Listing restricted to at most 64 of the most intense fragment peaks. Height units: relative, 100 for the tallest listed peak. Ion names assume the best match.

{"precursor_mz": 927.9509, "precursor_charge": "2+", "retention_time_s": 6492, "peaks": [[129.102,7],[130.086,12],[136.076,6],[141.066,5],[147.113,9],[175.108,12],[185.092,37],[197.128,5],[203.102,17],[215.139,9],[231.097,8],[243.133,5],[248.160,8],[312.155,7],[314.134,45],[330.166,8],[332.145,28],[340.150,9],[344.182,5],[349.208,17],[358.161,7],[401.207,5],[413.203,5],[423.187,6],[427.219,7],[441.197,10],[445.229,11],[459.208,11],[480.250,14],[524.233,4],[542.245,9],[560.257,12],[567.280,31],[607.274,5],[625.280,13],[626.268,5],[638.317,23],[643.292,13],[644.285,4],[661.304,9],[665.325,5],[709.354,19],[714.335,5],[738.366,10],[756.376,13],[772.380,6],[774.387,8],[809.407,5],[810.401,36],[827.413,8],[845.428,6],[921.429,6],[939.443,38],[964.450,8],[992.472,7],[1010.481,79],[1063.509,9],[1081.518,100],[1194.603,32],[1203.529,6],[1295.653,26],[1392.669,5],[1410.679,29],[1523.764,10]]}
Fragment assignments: 147.113 y1, 248.160 y2, 349.208 y3, 480.250 y4, 567.280 y5, 638.317 y6, 709.354 y7, 810.401 y8, 939.443 y9, 1010.481 y10, 1081.518 y11, 1194.603 y12, 1295.653 y13, 1410.679 y14, 1523.764 y15, 203.102 b2, 332.145 b3, 445.229 b4, 560.257 b5, 661.304 b6, 774.387 b7, 845.428 b8, 129.102 y1-H2O, 130.086 y1-NH3, 921.429 y9-H2O, 992.472 y10-H2O, 1063.509 y11-H2O, 1392.669 y14-H2O, 185.092 b2-H2O, 314.134 b3-H2O, 427.219 b4-H2O, 542.245 b5-H2O, 643.292 b6-H2O, 756.376 b7-H2O, 827.413 b8-H2O, 175.108 a2, 197.128 int(TL-H2O), 215.139 int(TL), 231.097 int(TE), 243.133 int(EL), 312.155 int(LDT-H2O), 330.166 int(LDT), 340.150 int(ELD-H2O), 344.182 int(TEL), 358.161 int(ELD), 459.208 int(TELD)
Hits:
1. TTELDTLAAETAASMTTK (prob. 99%)
Modifications: none | Chemical formula: C76H131N19O32S | Mass error: -3.0 ppm | Explained intensity: 88% | Cleavages seen: 16 of 17 | Source protein: Ribonucleoside-diphosphate reductase (NEMVEDRAFT_v1g158066, A7RFW8) | Protein positions: 63-80 | Species: Nematostella vectensis | Measured neutral mass: 1853.887 Da | Stretches of unproven order: none

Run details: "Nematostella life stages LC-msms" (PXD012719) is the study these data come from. Sample source (organism): Nematostella vectensis. Digested with trypsin. Instrument used: Q Exactive. Fragmentation used: HCD.